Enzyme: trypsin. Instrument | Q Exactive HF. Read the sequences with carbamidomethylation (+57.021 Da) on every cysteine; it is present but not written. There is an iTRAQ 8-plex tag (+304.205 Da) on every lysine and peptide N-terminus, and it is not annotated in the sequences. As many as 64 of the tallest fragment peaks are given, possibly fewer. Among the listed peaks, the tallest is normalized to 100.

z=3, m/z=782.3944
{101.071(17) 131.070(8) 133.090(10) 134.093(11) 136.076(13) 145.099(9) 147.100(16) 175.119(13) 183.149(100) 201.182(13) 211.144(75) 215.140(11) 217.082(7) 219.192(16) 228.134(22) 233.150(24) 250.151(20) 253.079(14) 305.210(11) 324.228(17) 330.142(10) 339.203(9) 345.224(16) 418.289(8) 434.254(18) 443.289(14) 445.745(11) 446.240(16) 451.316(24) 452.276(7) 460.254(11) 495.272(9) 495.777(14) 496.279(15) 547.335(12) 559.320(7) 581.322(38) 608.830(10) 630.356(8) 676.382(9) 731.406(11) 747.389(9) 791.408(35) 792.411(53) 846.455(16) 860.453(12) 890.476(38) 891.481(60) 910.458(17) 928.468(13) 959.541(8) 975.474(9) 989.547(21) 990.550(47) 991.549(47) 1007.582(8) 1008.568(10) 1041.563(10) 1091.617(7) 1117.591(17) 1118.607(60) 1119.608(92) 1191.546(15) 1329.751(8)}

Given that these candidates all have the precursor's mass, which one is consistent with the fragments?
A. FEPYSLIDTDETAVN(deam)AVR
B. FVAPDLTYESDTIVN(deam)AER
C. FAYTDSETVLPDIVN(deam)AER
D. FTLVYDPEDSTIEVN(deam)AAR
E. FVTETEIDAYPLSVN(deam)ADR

A - FEPYSLIDTDETAVN(deam)AVR.

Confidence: 99%
Peaks accounted for:
ion	m/z
y1	175.119
y3	345.224
y4	460.254
y5	559.320
y6	630.356
y7	731.406
y8	860.453
y9	975.474
y11	1191.546
b1	452.276
b2	581.322
b5	928.468
b6	1041.563
b5-H2O	910.458
imm(Y)	136.076
tag ion	305.210